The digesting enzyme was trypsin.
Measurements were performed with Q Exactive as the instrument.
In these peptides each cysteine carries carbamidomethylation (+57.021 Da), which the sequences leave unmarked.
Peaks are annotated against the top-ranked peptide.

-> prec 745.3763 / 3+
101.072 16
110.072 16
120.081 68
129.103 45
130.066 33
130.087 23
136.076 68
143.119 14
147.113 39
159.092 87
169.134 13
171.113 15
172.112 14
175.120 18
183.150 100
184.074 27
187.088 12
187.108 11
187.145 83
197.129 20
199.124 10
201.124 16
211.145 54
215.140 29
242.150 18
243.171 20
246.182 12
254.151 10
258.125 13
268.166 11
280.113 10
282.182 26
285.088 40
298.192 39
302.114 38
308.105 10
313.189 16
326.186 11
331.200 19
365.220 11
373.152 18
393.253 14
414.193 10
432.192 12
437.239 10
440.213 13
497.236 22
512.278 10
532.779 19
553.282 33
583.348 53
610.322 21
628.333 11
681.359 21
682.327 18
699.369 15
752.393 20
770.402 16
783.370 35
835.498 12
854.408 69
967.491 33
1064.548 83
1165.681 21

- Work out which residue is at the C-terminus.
  That is lysine (K).

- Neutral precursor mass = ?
  2233.107 Da [(m/z − 1.00728) × 3].

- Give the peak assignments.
  120.081 [imm(F)], 129.103 [y1-H2O], 130.087 [y1-NH3], 143.119 [LG-CO internal], 147.113 [y1], 159.092 [imm(W)], 171.113 [LG internal], 183.150 [PL-CO internal], 187.145 [a2], 197.129 [y3 2+], 211.145 [PL internal], 215.140 [b2], 242.150 [AGL internal], 246.182 [y2], 254.151 [b3-H2O], 258.125 [AW internal], 280.113 [CF-CO internal], 282.182 [PLA internal], 302.114 [WD internal], 308.105 [CF internal], 313.189 [AGLA internal], 373.152 [AWD internal], 393.253 [y3], 440.213 [b5-H2O], 497.236 [b6-H2O], 532.779 [y9 2+], 553.282 [y4], 610.322 [b7-H2O], 628.333 [b7], 681.359 [b8-H2O], 682.327 [y5], 699.369 [b8], 752.393 [b9-H2O], 770.402 [b9], 783.370 [y6], 854.408 [y7], 967.491 [y8], 1064.548 [y9]

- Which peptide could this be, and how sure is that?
  TLGDAGLAAWDVPLATECFVK
Probability correct: 0.99

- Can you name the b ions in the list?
  b2, b7, b8 and b9.

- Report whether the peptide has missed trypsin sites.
  Zero missed sites.

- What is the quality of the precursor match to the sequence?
  theoretical_mz=745.3769; error=-0.8 ppm.